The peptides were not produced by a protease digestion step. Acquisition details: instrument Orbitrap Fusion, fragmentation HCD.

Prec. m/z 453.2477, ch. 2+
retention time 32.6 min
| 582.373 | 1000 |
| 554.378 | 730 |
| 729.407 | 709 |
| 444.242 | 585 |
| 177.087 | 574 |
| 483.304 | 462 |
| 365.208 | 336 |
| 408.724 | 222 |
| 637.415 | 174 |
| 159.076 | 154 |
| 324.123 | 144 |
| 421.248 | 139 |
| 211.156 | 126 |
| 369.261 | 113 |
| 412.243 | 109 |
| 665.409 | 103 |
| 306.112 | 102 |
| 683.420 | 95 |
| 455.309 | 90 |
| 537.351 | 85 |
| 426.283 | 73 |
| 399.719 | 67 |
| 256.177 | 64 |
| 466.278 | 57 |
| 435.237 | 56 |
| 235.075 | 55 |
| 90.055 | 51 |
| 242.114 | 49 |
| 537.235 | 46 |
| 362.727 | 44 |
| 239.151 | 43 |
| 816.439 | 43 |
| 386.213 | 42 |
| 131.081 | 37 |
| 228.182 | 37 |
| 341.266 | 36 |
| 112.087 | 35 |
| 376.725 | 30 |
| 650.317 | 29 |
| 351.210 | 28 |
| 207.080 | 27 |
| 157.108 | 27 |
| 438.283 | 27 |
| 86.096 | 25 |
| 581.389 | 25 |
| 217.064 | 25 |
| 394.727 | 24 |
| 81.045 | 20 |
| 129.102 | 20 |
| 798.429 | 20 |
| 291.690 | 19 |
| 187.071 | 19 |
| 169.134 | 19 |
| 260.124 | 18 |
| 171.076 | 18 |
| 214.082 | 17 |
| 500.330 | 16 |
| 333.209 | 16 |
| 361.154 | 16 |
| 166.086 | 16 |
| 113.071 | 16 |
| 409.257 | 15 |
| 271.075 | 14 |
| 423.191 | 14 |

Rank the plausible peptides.
RVLGGVM(+15.99)SA (very high, 99%)

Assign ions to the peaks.
86.096 -> L/I immonium, 90.055 -> y1, 112.087 -> R-NH3 immonium, 159.076 -> y2-H2O, 177.087 -> y2, 207.080 -> int(M(+15.99)S-CO), 217.064 -> int(M(+15.99)S-H2O), 228.182 -> a2, 235.075 -> int(M(+15.99)S), 239.151 -> b2-NH3, 256.177 -> b2, 260.124 -> y3-CH4SO, 291.690 -> b6++, 306.112 -> y3-H2O, 324.123 -> y3, 341.266 -> a3, 361.154 -> int(GGVM(+15.99)), 365.208 -> b7++, 369.261 -> b3, 399.719 -> b8-H2O++, 408.724 -> b8++, 409.257 -> b4-NH3, 421.248 -> precursor-CH4SO++, 423.191 -> y4, 426.283 -> b4, 444.242 -> precursor-H2O++, 455.309 -> a5, 466.278 -> b5-NH3, 483.304 -> b5, 537.235 -> y6, 554.378 -> a6, 582.373 -> b6, 650.317 -> y7, 665.409 -> b7-CH4SO, 729.407 -> b7, 798.429 -> b8-H2O, 816.439 -> b8

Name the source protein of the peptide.
Apolipoprotein L6 (APOL6, Q9BWW8), residues 234 to 242.

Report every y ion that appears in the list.
y1, y2, y3, y4, y6 and y7.

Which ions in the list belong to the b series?
b2, b3, b4, b5, b6, b7 and b8.

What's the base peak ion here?
That peak, m/z 582.373, is b6: the first 6 residues (RVLGGV), charge 1+.